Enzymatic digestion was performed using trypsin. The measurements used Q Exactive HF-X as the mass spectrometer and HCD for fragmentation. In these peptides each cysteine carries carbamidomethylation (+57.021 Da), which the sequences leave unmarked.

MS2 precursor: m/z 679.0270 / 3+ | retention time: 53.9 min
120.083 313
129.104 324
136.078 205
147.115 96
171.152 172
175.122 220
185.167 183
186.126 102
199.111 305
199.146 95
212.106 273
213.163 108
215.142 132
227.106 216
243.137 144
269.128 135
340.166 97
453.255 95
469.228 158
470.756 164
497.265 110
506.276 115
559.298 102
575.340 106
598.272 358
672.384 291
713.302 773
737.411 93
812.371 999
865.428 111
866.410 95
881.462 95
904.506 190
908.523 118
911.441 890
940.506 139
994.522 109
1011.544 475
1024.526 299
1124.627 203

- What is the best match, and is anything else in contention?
  GKIEMLPNGAIVVDEYMR
ID confidence: high

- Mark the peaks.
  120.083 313 unassigned
129.104 324 unassigned
136.078 205 immonium Y
147.115 96 unassigned
171.152 172 internal-VV-CO
175.122 220 y(1)
185.167 183 internal-IV-CO
186.126 102 b(2)
199.111 305 unassigned
199.146 95 internal-VV
212.106 273 internal-PN
213.163 108 internal-IV
215.142 132 internal-IE-CO
227.106 216 unassigned
243.137 144 internal-IE
269.128 135 internal-PNG
340.166 97 internal-PNGA
453.255 95 internal-PNGAI
469.228 158 y(3)
470.756 164 b(9)²⁺
497.265 110 b(10)-H2O²⁺
506.276 115 b(10)²⁺
559.298 102 b(5)
575.340 106 unassigned
598.272 358 y(4)
672.384 291 b(6)
713.302 773 y(5)
737.411 93 unassigned
812.371 999 y(6)
865.428 111 unassigned
866.410 95 unassigned
881.462 95 unassigned
904.506 190 unassigned
908.523 118 unassigned
911.441 890 y(7)
940.506 139 b(9)
994.522 109 b(10)-NH3
1011.544 475 b(10)
1024.526 299 y(8)
1124.627 203 b(11)

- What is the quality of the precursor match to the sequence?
  Calculated m/z 679.0165 implies an error of +15.4 ppm.

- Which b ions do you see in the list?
  b2, b5, b6, b9, b10 and b11.

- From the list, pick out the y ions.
  y1, y3, y4, y5, y6, y7 and y8.